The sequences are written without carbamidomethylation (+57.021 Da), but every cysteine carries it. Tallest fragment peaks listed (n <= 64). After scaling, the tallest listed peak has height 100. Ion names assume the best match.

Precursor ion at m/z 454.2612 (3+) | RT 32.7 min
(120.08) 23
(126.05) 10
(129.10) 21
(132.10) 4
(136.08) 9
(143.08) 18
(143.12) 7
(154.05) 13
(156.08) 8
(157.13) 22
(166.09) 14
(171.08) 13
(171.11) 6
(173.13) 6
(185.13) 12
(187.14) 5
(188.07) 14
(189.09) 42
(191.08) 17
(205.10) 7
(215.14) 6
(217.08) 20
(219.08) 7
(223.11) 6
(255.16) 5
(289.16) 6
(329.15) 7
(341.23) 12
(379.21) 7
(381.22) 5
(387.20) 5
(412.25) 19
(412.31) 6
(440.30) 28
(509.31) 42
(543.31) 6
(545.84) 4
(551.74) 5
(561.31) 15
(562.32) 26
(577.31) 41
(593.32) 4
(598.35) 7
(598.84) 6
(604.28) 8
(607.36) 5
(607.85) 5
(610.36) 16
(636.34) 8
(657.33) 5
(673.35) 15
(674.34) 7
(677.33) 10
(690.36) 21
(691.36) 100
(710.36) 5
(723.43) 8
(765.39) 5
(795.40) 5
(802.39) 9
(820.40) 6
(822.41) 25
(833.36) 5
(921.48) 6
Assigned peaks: 166.09 y1+ +F | 636.34 y5+ | 765.39 y6+ +E | 822.41 y7+ +G | 921.48 y8+ +V | 341.23 b3+ +RIA | 440.30 b4+ +V | 598.35 b11++ | 561.31 y4-H2O+ | 412.31 a4+ | 120.08 imm. F
Leading candidate: RIAVVGEGREKF
Confidence: confident, 99%
Not ruled out: none close
PTMs: none
Chemical formula: C60H101N19O17
Monoisotopic mass: 1359.7623 Da
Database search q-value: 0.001
Protein: WD repeat-containing protein 1 (WDR1, O75083)
Stretches of unproven order: R1-A3, G8-K11

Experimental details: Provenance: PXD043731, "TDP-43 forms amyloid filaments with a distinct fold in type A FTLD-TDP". Taxonomy: Homo sapiens. The study determines cryo-EM structures of assembled TDP-43 filaments from prefrontal cortex of individuals with type A FTLD-TDP. Mass spectrometry of the sarkosyl-insoluble, pronase-treated filament fraction was used to identify post-translational modifications of assembled TDP-43. The two runs are STAGE-tip fractions of chymotryptic digests; there is no control group. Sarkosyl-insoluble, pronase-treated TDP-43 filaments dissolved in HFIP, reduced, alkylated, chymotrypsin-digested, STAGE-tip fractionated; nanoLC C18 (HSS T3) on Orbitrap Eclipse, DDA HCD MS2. Digest: chymotrypsin. The peptide ions were fragmented by HCD; the mass spectrometer was Orbitrap Eclipse.